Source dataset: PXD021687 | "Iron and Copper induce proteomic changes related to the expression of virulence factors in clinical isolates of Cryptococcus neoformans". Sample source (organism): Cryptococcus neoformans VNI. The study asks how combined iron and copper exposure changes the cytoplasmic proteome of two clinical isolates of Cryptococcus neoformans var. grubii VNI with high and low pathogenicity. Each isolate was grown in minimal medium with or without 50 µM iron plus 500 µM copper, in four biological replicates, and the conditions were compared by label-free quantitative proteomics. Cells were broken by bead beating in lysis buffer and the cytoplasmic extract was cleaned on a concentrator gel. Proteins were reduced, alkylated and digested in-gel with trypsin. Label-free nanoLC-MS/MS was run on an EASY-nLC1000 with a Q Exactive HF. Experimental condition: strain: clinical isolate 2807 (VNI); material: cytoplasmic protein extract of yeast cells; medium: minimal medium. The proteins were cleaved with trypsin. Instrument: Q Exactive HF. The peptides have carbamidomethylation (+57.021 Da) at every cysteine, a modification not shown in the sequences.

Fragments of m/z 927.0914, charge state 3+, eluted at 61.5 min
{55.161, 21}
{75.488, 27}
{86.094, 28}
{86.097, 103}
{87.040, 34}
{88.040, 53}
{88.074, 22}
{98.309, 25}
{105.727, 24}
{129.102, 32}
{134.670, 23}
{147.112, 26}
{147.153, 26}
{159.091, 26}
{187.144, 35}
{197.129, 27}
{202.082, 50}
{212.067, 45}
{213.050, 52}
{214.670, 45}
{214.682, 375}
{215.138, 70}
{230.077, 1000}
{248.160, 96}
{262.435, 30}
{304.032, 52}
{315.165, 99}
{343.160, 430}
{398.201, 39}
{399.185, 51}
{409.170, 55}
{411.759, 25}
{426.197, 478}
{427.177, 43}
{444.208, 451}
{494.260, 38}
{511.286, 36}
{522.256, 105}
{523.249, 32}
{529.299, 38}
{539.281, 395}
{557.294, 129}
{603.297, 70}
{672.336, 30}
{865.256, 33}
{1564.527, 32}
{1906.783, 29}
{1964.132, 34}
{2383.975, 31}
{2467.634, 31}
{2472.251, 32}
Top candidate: DNLTLWTSDM[+15.9949]NEPEKEEKPEETK (0.90)
Modified residues: oxidation on M10
Share of listed intensity explained: 74%
Cleavages seen: 8 of 22
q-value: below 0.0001
Species: Cryptococcus neoformans
Order taken from the database: D1-N2, W6-E12, P13-K18, P19-E21
What each peak is:
ion	m/z
b2	230.077
b4-H2O	426.197
b4	444.208
b3	343.160
b5-H2O	539.281
b5	557.294
imm. L/I	86.097
a3	315.165
y2	248.160
LT internal	215.138
y5	603.297
a1	88.040
b2-NH3	213.050
a2	202.082
b2-H2O	212.067
b4-NH3	427.177
a5	529.299
LT-CO internal	187.144
y1-H2O	129.102
y11^2+	672.336
LT-H2O internal	197.129
y1	147.112
imm. W	159.091